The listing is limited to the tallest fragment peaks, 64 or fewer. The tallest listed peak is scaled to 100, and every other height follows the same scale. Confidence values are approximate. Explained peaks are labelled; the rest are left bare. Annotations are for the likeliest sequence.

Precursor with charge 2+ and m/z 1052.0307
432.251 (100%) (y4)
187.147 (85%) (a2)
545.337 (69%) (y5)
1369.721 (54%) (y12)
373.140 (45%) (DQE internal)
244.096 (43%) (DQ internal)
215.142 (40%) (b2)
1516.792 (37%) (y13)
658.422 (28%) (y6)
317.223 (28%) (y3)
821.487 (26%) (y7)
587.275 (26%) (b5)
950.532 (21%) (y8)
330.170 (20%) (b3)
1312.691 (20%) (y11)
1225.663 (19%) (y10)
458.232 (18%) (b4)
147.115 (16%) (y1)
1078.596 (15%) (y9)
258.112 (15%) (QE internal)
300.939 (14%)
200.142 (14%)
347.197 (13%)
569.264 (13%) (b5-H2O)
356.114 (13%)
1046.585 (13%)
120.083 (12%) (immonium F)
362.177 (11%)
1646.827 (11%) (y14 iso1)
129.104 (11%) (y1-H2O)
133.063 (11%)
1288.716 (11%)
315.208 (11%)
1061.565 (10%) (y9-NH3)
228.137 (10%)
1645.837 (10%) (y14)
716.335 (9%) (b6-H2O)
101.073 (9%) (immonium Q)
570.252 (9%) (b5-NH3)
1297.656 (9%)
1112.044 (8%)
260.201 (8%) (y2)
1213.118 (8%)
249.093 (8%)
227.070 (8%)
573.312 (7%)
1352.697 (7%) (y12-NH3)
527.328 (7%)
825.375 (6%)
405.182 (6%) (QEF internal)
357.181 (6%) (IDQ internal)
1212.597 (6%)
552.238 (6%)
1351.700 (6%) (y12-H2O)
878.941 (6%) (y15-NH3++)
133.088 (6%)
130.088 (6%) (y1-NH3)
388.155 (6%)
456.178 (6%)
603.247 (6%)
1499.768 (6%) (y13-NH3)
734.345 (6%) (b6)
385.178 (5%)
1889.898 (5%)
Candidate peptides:
- TIDQEFGSFQEYILN[Deamidated]GLK | 99%
Modified residues: deamidation on N15 | Molecular formula: C96H143N21O32 | Theoretical neutral mass: 2102.0208 Da | Error: +12.4 ppm | Intensity explained: 79% | Backbone bonds with an ion: 16 of 17 | Protein match: Tyrosine-protein phosphatase (RAK27_10995, A0AAW9K7F6) | Protein's organism: Carnobacterium maltaromaticum

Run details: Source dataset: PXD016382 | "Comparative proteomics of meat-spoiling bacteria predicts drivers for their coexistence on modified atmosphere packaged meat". Sample conditions: material: bacterial cells; medium: meat simulation medium; time: exponential growth phase. Cleaved with trypsin. Instrument: Q Exactive HF-X (fragmentation by HCD).